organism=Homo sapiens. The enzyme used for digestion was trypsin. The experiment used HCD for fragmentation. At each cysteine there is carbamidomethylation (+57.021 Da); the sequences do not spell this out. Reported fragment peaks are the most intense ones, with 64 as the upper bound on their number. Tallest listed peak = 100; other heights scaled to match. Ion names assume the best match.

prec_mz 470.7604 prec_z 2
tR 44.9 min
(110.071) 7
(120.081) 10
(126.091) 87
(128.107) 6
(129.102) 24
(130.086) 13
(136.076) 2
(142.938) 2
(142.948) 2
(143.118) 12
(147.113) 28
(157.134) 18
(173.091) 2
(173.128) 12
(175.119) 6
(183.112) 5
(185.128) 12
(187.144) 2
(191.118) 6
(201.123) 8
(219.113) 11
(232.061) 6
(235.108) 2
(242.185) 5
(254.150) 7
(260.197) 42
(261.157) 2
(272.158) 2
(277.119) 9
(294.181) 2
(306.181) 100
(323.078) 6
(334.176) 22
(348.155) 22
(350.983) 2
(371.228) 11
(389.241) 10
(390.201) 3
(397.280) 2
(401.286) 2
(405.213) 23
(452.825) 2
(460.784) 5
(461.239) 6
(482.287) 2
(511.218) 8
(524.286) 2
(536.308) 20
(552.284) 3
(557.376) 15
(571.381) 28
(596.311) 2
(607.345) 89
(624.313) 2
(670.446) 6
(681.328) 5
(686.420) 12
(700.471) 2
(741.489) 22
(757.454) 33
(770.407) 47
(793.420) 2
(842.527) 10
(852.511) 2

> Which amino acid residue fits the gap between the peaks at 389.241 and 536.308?
The gap amounts to 147.067; the matching residue is phenylalanine (F) at residue mass 147.068.

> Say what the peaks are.
120.081 -> imm. F, 129.102 -> y1-H2O, 130.086 -> y1-NH3, 136.076 -> imm. Y, 143.118 -> a1, 147.113 -> y1, 191.118 -> internal AF-CO, 219.113 -> internal AF, 235.108 -> internal YA, 242.185 -> y2-H2O, 260.197 -> y2, 277.119 -> internal FE, 306.181 -> a2, 334.176 -> b2, 348.155 -> internal AFE, 371.228 -> y3-H2O, 389.241 -> y3, 390.201 -> internal FEL, 405.213 -> b3, 461.239 -> internal AFEL, 511.218 -> internal YAFE, 524.286 -> a4, 536.308 -> y4, 552.284 -> b4, 607.345 -> y5, 681.328 -> b5, 770.407 -> y6

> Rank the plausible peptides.
(+42.01)-KYAFELK
Conf.: 95%
Alternatives: none found